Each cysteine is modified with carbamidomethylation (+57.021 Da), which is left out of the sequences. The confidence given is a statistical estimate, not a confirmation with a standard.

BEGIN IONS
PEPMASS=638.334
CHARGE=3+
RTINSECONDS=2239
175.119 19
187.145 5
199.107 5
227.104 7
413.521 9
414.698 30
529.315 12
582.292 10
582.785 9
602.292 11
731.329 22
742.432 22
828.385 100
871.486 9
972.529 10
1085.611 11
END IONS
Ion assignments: {"y1+ +R": 175.12, "y5+": 602.29, "y6+ +E": 731.33, "y7+ +P": 828.39, "y7++": 414.70, "b6+": 742.43, "b9+ +PFV": 1085.61, "a2+": 187.15, "int(PE-CO)": 199.11, "int(PE)": 227.10}
Possible sequences: {"LTENRKPFVPENSPER": "90%"}
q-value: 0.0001
From protein: Surfeit locus protein 1 (Surf1, P09925)
Protein's organism: Mus musculus
Neutral mass: 1911.980 Da
Residues the ladder does not order: L1-K6, P7-V9, N12-E15

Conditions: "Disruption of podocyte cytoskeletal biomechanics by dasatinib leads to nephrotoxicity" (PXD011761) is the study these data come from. Sample from Mus musculus. The sample: strain: conditionally immortalized mouse podocyte line; material: differentiated podocytes (cultured cells); treatment: dasatinib; dose: 2 µM; time: 1 h treatment; extract: phosphotyrosine immunoprecipitation, in-gel trypsin digest. Digestion was done with trypsin. The data come from Q Exactive.